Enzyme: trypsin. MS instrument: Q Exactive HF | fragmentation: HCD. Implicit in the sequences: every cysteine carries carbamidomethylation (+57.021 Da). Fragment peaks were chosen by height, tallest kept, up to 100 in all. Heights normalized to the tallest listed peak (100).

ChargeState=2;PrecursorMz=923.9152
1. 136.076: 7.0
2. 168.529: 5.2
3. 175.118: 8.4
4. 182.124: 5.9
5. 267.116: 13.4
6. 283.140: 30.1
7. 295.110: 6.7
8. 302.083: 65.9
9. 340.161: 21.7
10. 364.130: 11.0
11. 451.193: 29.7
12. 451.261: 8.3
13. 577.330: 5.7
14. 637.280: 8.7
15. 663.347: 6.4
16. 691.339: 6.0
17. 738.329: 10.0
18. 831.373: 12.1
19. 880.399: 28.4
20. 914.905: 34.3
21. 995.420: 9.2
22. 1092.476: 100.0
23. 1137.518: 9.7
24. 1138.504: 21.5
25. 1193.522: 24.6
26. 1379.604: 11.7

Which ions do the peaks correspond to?
1092.476 y(9) | 914.905 precursor-H2O^2 | 283.140 b(3) | 451.193 b(5)-NH3 | 880.399 y(7) | 1193.522 y(10) | 340.161 b(4) | 831.373 y(14)^2 | 1379.604 y(11) | 738.329 b(7)-NH3 | 995.420 y(8) | 637.280 b(6)-NH3 | 175.118 y(1) | 451.261 y(3) | 136.076 Imm-Y | 663.347 y(5)

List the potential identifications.
QGPGQWTPN[Deamidated]GCPDYLR
Estimated confidence: very high

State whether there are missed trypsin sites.
No missed sites.

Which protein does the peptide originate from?
Aldo/keto reductase (BSQ49_00595, A0A3Q8C8E5, Liquorilactobacillus hordei), residues 91 to 106.

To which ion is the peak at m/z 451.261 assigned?
The m/z 451.261 peak is y(3), meaning the last 3 residues (YLR), charge 1+.

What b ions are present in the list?
b3 and b4.